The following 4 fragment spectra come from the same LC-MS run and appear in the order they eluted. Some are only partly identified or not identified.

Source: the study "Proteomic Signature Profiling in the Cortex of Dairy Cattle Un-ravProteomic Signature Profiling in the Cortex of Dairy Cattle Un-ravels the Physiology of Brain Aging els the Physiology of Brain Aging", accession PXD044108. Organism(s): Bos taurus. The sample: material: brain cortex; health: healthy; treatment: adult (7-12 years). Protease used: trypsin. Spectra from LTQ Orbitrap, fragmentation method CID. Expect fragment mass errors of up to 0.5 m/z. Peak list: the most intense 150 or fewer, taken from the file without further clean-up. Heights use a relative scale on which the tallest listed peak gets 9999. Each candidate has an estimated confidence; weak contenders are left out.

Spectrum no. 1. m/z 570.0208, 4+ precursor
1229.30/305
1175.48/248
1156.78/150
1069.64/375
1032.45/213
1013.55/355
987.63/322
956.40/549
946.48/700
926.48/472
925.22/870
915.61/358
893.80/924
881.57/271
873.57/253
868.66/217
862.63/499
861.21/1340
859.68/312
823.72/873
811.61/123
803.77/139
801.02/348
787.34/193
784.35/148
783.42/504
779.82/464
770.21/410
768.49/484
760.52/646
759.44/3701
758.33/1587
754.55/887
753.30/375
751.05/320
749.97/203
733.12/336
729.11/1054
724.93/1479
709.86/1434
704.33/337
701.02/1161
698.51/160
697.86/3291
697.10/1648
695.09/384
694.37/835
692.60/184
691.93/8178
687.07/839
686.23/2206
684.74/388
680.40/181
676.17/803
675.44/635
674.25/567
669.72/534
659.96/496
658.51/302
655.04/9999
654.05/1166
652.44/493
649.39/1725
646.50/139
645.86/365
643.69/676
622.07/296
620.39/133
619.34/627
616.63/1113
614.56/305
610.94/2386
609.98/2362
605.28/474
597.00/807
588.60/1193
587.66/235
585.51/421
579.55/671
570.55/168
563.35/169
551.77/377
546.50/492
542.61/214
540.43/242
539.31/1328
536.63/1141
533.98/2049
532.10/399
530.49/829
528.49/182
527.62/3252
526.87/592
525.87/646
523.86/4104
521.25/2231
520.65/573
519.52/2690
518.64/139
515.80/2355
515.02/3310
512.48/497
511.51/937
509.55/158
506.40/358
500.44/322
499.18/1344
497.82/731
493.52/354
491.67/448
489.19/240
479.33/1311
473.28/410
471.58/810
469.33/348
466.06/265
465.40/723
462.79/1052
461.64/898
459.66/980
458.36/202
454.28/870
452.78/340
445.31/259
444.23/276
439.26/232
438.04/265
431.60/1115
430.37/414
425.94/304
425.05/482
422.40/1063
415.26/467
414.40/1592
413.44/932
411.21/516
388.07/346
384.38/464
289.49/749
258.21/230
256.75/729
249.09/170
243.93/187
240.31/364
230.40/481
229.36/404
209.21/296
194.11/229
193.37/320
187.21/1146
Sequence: DAQDTTKPEDKEGEKDAEAAK with an M+1 precursor
Probability correct: 0.95
Competing matches: none
Calculated monoisotopic mass: 2275.0452 Da | Explained intensity: 15% | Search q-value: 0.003 | Observed mass: 2276.054 Da (M+1 peak)
Labelled peaks:
y5	489.19
y8	861.21
y10²⁺	523.86
y11²⁺	588.60
y17³⁺	616.63
y18³⁺	655.04
b2	187.21

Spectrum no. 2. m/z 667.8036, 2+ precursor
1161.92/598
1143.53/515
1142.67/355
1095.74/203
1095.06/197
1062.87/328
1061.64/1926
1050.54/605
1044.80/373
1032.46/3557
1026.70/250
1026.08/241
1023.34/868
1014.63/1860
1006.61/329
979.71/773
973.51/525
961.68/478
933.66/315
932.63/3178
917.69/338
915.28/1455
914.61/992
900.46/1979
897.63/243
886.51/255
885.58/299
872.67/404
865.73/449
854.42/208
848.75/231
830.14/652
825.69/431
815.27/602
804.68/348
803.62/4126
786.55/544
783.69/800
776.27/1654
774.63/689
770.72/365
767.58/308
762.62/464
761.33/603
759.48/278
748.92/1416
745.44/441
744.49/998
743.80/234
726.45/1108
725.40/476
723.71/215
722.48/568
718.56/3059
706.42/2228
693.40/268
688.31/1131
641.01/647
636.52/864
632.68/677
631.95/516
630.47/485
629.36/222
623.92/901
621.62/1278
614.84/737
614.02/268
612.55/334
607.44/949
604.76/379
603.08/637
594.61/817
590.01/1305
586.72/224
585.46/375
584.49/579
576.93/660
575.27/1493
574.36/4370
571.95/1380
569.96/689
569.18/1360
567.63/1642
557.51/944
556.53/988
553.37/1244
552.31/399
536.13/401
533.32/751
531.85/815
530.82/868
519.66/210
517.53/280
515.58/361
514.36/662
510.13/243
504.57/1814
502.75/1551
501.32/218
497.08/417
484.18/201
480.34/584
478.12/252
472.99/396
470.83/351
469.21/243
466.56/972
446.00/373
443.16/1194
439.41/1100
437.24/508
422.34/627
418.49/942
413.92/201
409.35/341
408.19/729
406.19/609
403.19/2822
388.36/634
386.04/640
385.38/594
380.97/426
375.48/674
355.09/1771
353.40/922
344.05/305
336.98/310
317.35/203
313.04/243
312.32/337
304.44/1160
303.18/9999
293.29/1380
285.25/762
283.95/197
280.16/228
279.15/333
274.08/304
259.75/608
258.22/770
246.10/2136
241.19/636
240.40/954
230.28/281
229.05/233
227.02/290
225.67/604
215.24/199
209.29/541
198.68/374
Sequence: C[Carbamidomethyl]IEENN[Deamidated]GVDKR
Probability correct: 0.80
Competing matches: C[Carbamidomethyl]LEEN[Deamidated]NGVDKR (confidence 0.10); C[Carbamidomethyl]IEEN[Deamidated]NGVDKR (confidence 0.05)
Observed mass: 1333.593 Da
Labelled peaks (first sequence):
y2	303.18
y3	418.49
y5	574.36
y7	803.62
y8	932.63
y9	1061.64
b2	274.08
b3	403.19
b6	761.33
b9	1032.46
b8-NH3	900.46
b10-NH3	1143.53
a2	246.10
y5 13C	575.27
y7 13C	804.68
y8 13C	933.66

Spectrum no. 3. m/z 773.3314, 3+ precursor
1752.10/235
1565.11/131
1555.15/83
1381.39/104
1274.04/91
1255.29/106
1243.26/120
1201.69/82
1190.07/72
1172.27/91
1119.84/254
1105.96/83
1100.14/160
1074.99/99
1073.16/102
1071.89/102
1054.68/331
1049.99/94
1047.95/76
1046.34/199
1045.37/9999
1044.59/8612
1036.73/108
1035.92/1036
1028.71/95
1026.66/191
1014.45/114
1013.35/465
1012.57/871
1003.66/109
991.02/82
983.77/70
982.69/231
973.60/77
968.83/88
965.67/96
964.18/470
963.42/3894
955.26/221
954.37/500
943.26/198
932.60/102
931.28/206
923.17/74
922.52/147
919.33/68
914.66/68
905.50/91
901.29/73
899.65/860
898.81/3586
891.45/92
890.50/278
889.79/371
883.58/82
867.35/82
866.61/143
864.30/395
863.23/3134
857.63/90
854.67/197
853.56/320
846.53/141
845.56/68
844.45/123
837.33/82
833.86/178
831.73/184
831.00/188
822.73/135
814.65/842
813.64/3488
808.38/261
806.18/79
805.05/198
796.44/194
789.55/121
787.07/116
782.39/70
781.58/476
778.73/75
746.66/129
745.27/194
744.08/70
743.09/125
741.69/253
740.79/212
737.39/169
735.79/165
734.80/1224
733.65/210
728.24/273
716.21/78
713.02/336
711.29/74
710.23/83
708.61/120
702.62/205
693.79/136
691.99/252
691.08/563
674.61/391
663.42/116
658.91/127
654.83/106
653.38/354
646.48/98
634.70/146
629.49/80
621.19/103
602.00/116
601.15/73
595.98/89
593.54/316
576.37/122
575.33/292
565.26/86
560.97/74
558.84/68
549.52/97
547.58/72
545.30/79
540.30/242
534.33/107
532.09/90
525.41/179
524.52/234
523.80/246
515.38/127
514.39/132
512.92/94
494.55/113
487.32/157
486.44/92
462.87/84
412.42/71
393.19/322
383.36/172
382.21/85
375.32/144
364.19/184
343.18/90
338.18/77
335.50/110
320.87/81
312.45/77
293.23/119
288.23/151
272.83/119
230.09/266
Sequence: TQYEAVASSN[Deamidated]M[Oxidation]HEAEEWYR
Probability correct: 0.95
Competing matches: none
Calculated monoisotopic mass: 2316.9593 Da | Explained intensity: 49% | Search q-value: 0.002 | Observed mass: 2316.972 Da
Labelled peaks:
y3	524.52
y4	653.38
y6	853.56
y11²⁺	734.80
y13²⁺	813.64
y14²⁺	863.23
y15²⁺	898.81
y16²⁺	963.42
y17²⁺	1045.37
b2	230.09
b3	393.19
b5	593.54
b13²⁺	733.65
y17-H2O²⁺	1035.92
b5-H2O	575.33
b5-H2O 13C	576.37
y6 13C	854.67

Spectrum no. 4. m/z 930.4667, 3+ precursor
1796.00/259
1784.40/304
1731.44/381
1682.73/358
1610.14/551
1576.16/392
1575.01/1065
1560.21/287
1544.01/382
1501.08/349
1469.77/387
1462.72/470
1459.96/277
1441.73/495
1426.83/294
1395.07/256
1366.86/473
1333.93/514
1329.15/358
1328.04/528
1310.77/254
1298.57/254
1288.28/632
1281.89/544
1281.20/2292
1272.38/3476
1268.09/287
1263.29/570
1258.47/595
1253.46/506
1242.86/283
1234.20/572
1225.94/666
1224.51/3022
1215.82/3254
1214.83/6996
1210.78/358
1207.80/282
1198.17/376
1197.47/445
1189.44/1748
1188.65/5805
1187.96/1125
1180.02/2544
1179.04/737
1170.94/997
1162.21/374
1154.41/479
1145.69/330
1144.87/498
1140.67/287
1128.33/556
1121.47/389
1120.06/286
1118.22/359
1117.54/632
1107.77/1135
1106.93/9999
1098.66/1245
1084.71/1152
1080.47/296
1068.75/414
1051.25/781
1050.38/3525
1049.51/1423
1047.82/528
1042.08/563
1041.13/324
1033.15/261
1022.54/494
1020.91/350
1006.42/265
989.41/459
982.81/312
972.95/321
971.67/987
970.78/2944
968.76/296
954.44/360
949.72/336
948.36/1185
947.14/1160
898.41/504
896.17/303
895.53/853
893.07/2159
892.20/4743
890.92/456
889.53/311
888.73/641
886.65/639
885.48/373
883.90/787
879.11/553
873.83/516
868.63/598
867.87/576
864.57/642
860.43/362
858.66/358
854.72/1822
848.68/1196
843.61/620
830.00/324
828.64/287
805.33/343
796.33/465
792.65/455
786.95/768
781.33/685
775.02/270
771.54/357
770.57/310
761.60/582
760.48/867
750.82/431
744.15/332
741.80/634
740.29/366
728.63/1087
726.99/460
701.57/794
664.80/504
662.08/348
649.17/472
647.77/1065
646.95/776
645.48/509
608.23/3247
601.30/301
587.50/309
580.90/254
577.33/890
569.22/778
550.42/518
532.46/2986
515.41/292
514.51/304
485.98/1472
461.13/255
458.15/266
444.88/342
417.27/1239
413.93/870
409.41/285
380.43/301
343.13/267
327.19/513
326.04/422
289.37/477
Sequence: DINAYN[Deamidated]GEEPTEKLPFPIIDDKNR
Probability correct: 0.95
Competing matches: none
Calculated monoisotopic mass: 2788.3556 Da | Explained intensity: 46% | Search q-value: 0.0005 | Observed mass: 2788.378 Da
Labelled peaks:
y2	289.37
y3	417.27
y4	532.46
y6	760.48
y8	970.78
y8²⁺	485.98
y10	1214.83
y10²⁺	608.23
y12²⁺	728.63
y15²⁺	892.20
y18²⁺	1049.51
y19²⁺	1106.93
y20²⁺	1188.65
y21²⁺	1224.51
y22²⁺	1281.20
y22³⁺	854.72
b5	577.33
b13	1462.72
y22-H2O²⁺	1272.38
y22-H2O³⁺	848.68
y8 13C	971.67
y10 13C	1215.82